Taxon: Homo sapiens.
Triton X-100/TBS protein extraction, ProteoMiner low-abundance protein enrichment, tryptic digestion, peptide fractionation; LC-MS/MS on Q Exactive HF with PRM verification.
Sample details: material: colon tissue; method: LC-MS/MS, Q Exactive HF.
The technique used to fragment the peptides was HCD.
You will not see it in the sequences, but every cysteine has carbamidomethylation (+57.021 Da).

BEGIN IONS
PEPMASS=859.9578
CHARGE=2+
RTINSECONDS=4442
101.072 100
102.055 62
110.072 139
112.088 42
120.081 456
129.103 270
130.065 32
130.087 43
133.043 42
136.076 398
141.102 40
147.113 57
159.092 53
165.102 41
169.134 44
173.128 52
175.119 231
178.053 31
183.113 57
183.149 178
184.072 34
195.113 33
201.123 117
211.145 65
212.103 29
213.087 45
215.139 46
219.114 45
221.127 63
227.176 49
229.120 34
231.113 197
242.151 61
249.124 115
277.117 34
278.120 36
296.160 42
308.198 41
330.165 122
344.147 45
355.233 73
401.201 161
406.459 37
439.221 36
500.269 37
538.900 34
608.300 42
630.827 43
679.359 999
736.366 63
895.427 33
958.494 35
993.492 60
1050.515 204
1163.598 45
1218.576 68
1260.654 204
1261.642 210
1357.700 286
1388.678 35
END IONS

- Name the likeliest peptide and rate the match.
  FTLPPLGGSLGAGTSTSR
Posterior probability: 0.99
Also possible: none in contention

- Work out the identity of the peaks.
  y1 +R 175.119; y6 608.300; y8 +GA 736.366; y11 +GSL 993.492; y12 +G 1050.515; y13 +L 1163.598; y14 +P 1260.654; y14^2 630.827; y15 +P 1357.700; y15^2 679.359; b2 +FT 249.124; b2-H2O 231.113; a2 221.127; int SL-CO 173.128; int SL-H2O 183.113; int LP-CO 183.149; int PP 195.113; int SL 201.123; int LP 211.145; int TL 215.139; int LGA 242.151; int LPP 308.198; R-NH3 immonium 112.088; F immonium 120.081

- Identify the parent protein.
  Mitochondrial import receptor subunit TOM40 homolog (TOMM40, O96008), residues 35 to 52.

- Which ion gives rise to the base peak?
  m/z 679.359 is due to y15^2, that is, the last 15 residues (PPLGGSLGAGTSTSR), charge 2+.